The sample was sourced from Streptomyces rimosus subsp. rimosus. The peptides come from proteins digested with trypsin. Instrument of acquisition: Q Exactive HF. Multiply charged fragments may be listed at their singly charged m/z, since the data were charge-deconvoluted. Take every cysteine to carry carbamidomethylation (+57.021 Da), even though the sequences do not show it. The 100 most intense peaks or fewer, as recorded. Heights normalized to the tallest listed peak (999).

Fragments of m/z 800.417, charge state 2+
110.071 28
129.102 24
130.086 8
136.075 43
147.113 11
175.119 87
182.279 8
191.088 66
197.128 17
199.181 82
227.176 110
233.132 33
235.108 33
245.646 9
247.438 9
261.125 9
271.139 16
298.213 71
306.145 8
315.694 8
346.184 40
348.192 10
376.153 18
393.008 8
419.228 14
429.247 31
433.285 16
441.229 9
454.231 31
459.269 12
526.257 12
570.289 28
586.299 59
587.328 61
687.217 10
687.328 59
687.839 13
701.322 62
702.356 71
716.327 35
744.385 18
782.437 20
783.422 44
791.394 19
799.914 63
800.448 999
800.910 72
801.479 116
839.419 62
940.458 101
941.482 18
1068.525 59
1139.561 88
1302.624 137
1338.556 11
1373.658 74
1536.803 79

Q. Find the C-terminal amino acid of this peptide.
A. R, that is, arginine.

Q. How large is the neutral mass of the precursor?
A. 1598.819 Da; that is (m/z − 1.00728) times 2.

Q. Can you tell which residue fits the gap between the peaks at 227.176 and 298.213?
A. Gap of 71.037 observed, consistent with residue mass 71.037 for alanine (A).

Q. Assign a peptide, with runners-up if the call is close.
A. LLAYAQTHDQIGNR (prob. 0.99)

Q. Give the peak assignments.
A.
m/z 175.119: y1
m/z 346.184: y3
m/z 459.269: y4
m/z 587.328: y5
m/z 702.356: y6
m/z 839.419: y7
m/z 940.458: y8
m/z 1068.525: y9
m/z 1139.561: y10
m/z 570.289: y10^2
m/z 1302.624: y11
m/z 1373.658: y12
m/z 687.328: y12^2
m/z 227.176: b2
m/z 298.213: b3
m/z 526.257: y9-17^2
m/z 441.229: b8-17^2
m/z 199.181: a2
m/z 235.108: internal-AY
m/z 306.145: internal-AYA
m/z 348.192: internal-LAY
m/z 419.228: internal-LAYA
m/z 110.071: imm H
m/z 136.075: imm Y

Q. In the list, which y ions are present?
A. y1, y3, y4, y5, y6, y7, y8, y9, y10, y11 and y12.

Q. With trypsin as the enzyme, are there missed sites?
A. None were missed.